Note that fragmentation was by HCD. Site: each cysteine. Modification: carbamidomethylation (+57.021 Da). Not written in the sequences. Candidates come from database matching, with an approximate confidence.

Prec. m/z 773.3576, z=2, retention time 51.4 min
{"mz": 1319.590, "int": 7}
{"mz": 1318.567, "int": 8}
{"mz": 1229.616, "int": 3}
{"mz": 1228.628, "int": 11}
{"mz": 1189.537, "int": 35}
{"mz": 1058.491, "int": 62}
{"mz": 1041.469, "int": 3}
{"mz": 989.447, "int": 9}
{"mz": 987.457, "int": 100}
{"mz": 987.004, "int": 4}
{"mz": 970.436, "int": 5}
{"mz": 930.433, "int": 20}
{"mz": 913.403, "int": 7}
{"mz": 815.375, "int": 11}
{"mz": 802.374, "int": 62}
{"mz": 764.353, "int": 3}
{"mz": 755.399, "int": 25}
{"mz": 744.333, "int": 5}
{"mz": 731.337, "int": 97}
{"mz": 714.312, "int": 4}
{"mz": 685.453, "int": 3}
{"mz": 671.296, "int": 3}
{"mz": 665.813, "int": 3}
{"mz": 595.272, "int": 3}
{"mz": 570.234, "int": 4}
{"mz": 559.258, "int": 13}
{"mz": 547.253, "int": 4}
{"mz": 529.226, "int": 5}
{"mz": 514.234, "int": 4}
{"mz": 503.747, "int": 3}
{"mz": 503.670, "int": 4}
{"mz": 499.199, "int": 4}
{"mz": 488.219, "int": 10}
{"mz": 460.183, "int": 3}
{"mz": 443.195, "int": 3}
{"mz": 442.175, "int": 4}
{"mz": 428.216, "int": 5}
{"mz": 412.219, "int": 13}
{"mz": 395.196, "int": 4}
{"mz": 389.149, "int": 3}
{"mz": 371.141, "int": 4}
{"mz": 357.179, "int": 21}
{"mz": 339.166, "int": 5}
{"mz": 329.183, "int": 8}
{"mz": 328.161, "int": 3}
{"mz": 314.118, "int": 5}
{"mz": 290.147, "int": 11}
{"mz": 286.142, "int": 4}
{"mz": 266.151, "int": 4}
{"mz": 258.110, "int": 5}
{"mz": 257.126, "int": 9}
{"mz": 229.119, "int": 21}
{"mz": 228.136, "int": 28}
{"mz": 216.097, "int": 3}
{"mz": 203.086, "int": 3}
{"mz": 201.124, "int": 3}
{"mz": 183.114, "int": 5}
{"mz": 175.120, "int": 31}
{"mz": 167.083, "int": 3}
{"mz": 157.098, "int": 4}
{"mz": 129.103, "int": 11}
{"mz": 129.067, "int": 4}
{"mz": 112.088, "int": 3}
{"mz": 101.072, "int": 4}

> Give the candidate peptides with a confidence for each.
AGVEMAGQAPSQEDR (prob. 0.99)

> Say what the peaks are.
101.072 [a2]; 112.088 [immonium R-17]; 129.067 [b2]; 129.103 [int(GV-28)]; 157.098 [int(GV)]; 175.120 [y1]; 201.124 [int(VE-28)]; 203.086 [int(MA)]; 216.097 [int(SQ)]; 228.136 [b3]; 229.119 [int(VE)]; 257.126 [int(AGQ)]; 258.110 [int(QE)]; 286.142 [int(GVE)]; 290.147 [y2]; 329.183 [a4]; 339.166 [b4-18]; 357.179 [b4]; 389.149 [int(EMAG)]; 488.219 [b5]; 547.253 [y4]; 559.258 [b6]; 595.272 [y11^2]; 714.312 [y6-17]; 731.337 [y6]; 744.333 [b8]; 764.353 [precursor-18^2]; 802.374 [y7]; 815.375 [b9]; 913.403 [y8-17]; 930.433 [y8]; 970.436 [y9-17]; 987.457 [y9]; 1041.469 [y10-17]; 1058.491 [y10]; 1189.537 [y11]; 1318.567 [y12]

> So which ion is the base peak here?
m/z 987.457 is identified as y9, representing the last 9 residues (GQAPSQEDR), charge 1+.

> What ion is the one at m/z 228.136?
At m/z 228.136 the ion is b3, which denotes the first 3 residues (AGV), charge 1+.

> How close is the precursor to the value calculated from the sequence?
Calculated m/z: 773.3517; error: +7.6 ppm.